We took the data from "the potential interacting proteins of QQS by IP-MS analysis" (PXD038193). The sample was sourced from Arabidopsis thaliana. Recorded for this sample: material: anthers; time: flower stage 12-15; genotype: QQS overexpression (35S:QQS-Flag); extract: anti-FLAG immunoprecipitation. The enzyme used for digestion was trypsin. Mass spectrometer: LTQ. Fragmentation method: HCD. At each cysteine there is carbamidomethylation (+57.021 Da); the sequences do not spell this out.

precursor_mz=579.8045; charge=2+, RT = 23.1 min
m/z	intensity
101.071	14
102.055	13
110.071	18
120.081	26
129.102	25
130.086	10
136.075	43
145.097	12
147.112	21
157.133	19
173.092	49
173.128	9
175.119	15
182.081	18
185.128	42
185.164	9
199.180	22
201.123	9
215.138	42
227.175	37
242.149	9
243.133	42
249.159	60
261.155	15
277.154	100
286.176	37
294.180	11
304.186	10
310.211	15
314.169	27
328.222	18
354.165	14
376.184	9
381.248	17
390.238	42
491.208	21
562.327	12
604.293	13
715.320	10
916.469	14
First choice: LEAIQIN[Deamidated]DNK (98%)
Elemental formula: C49H83N13O19 | Monoisotopic mass: 1157.5928 Da | Error: +1.4 ppm | Cleavages seen: 7 of 9
Labelled peaks:
147.112,y1
261.155,y2
376.184,y3
491.208,y4
604.293,y5
916.469,y8
243.133,b2
314.169,b3
129.102,y1-H2O
130.086,y1-NH3
715.320,y6-NH3
215.138,a2
286.176,a3
101.071,imm(Q)
102.055,imm(E)